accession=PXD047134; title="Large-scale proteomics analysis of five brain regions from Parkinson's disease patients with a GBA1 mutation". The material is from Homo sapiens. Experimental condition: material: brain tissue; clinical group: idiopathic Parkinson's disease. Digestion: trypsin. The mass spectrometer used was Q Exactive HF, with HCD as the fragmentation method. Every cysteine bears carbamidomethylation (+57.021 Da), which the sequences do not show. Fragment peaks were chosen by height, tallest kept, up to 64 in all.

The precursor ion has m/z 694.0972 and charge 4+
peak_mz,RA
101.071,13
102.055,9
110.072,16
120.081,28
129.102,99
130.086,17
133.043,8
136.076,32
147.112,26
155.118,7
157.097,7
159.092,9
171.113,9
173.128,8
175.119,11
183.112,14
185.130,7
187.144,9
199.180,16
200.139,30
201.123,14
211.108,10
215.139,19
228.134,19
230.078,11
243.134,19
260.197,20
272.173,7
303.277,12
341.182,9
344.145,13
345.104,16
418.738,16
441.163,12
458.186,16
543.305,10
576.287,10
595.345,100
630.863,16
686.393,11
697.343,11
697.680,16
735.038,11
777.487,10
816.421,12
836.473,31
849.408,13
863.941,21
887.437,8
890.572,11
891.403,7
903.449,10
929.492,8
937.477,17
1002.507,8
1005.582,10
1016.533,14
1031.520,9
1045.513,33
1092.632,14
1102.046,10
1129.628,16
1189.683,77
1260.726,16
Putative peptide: INDDLISEFPDKFGSCVPHTTRPK
Estimated confidence: good, 90%
Other candidates: -
Theoretical neutral mass: 2772.3541 Da
Error: +2.0 ppm
Intensity explained: 46%
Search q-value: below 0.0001
Precursor neutral mass: 2772.360 Da
Stretches of unproven order: S7-E8, P10-V17, P18-P23
Explained peaks:
y1: 147.11
y7: 836.47
y7^2+: 418.74
y15^2+: 863.94
y15^3+: 576.29
y16^2+: 937.48
y18^2+: 1045.51
y18^3+: 697.34
y19^2+: 1102.05
y19^3+: 735.04
y22^3+: 849.41
y23^3+: 887.44
b2: 228.13
b4: 458.19
y1-18: 129.10
y1-17: 130.09
b2-17: 211.11
b4-17: 441.16
a2: 200.14
int(PDK): 341.18
int(DDL): 344.15
int(NDD): 345.10
imm(E): 102.06
imm(H): 110.07
imm(F): 120.08
imm(C(cam)): 133.04
y18^3+ iso1: 697.68
Looks chimeric with: KAPSDLYQIILK (2+), giving y2 260.20, y6 777.49, y7 890.57, y9 1092.63, b10 1129.63, y10 1189.68, y11 1260.73